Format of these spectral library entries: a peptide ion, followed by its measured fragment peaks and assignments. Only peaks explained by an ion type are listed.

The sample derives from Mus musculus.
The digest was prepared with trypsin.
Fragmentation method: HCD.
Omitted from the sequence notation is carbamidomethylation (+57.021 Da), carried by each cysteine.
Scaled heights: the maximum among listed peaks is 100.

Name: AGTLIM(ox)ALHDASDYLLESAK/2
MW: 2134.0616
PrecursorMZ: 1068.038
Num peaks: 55
110.07 14 immonium H
129.10 26 y1-H2O
130.09 20 y1-NH3
136.08 44 immonium Y
147.11 30 y1
212.10 14 b3-H2O
218.15 30 y2
230.11 37 b3
305.18 64 y3
315.20 22 a4
325.19 35 b4-H2O
332.16 10 int. IM(ox)A
343.20 60 b4
416.21 18 y4-H2O
428.29 18 a5
434.22 45 y4
438.27 11 b5-H2O
456.28 16 b5
539.32 11 b6-CH4SO
547.31 36 y5
603.32 11 b6
610.36 18 b7-CH4SO
647.81 12 b13-H2O++
656.34 24 b7-H2O
656.81 35 b13++
660.40 18 y6
674.35 17 b7
769.43 10 b8-H2O
808.40 12 y15-CH4SO++
823.46 37 y7
840.40 15 y15++
860.50 12 b9-CH4SO
864.95 18 y16-CH4SO++
896.95 14 y16++
924.50 13 b9
1025.52 21 y9
1036.04 88 precursor-CH4SO++
1039.53 13 b10
1046.56 11 b11-CH4SO
1059.03 13 precursor-H2O++
1096.55 39 y10
1110.56 13 b11
1211.58 69 y11
1248.63 15 b13-CH4SO
1312.62 34 b13
1330.63 10 y12-H2O
1348.64 100 y12
1411.68 13 b14-CH4SO
1461.72 42 y13
1475.68 23 b14
1532.76 41 y14
1588.77 16 b15
1615.80 36 y15-CH4SO
1679.80 17 y15
1766.90 10 b17-CH4SO
Est. probability: 0.99

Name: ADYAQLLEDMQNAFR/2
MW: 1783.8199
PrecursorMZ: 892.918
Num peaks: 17
120.08 7 immonium F
136.08 74 immonium Y
175.12 11 y1
200.10 8 int. AQ
350.14 46 b3
363.17 8 int. YAQ
421.17 20 b4
507.27 9 y4
635.33 9 y5
662.31 6 b6
766.37 33 y6
881.39 40 y7
1010.44 80 y8
1123.52 100 y9
1236.60 65 y10
1347.64 8 y11-NH3
1364.66 19 y11
Est. probability: 0.99

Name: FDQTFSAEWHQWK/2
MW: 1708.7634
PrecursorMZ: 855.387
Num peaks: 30
101.07 62 immonium Q
110.07 27 immonium H
120.08 100 immonium F
129.10 26 y1-H2O
147.11 29 y1
159.09 22 immonium W
235.11 24 a2
244.09 12 int. DQ
249.12 9 int. TF
263.10 36 b2
266.12 15 int. HQ
327.13 28 int. DQT-H2O
333.19 29 y2
345.14 10 int. DQT
391.16 29 b3
443.24 37 y3-H2O
444.22 12 y3-NH3
452.20 15 int. WHQ
461.25 33 y3
474.20 33 b4-H2O
492.21 11 b4
598.31 49 y4
621.27 10 b5-H2O
715.83 11 y11-NH3++
784.39 54 y5
913.43 14 y6
984.47 33 y7
1071.50 82 y8
1218.57 69 y9
1319.62 47 y10
Est. probability: 0.99

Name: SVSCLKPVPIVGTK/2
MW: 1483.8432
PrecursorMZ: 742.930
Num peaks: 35
129.10 43 y1-H2O
130.09 5 y1-NH3
147.11 19 y1
157.10 6 int. VG
159.11 35 a2
183.15 4 int. PI-CO
187.11 28 b2
197.13 5 int. PV
211.14 6 int. PI
230.15 4 y2-H2O
242.19 14 int. LK
246.13 7 int. CL-CO
248.07 19 int. SC
248.16 7 y2
274.12 4 int. CL
274.14 6 b3
305.18 33 y3
361.15 13 int. SCL
386.24 4 y4-H2O
404.25 22 y4
407.26 5 int. PVPI
416.16 13 b4-H2O
434.17 14 b4
484.77 7 b9++
529.24 8 b5-H2O
547.26 6 b5
614.39 60 y6
649.88 13 y12++
792.50 5 y8-H2O
810.51 100 y8
871.47 19 b8
938.60 40 y9
1051.69 13 y10
1081.61 13 b10
1298.75 5 y12
Est. probability: 0.99